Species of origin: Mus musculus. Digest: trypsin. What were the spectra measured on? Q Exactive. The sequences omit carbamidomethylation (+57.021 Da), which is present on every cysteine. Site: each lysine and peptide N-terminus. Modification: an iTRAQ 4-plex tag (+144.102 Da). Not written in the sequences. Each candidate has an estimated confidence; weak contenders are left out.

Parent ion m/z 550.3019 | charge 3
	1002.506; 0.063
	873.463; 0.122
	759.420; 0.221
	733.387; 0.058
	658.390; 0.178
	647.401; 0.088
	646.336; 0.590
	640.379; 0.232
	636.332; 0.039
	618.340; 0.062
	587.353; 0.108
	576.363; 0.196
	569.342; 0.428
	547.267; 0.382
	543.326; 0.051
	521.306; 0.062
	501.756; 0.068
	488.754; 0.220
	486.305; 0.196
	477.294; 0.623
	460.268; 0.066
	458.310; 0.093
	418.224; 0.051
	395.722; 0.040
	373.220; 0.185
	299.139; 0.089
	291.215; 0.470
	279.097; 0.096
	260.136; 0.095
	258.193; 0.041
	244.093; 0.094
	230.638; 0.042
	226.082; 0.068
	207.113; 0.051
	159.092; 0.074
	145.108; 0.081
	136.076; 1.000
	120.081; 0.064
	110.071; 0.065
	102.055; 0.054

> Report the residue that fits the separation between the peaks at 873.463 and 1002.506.
The gap is 129.043, which matches glutamate (E), residue mass 129.043.

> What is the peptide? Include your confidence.
ICEVINEAVWK
Conf.: 99%
Alternative assignments: none

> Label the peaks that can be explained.
imm E 102.055; whole tag 145.108; imm W 159.092; internal-NE-H2O 226.082; y2-NH3(2+) 230.638; internal-NE 244.093; b1 258.193; y1 291.215; b2 418.224; y2-NH3 460.268; y2 477.294; b3 547.267; y3 576.363; a4 618.340; b4 646.336; y4 647.401; b5 759.420; b6 873.463; b7 1002.506

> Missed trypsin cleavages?
The peptide contains none.

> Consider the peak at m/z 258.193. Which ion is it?
m/z 258.193 is assigned as b1, that is, the first residue (I), charge 1+.

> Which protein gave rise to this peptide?
Tripeptidyl-peptidase 2 (Tpp2, Q64514), residues 341 to 351.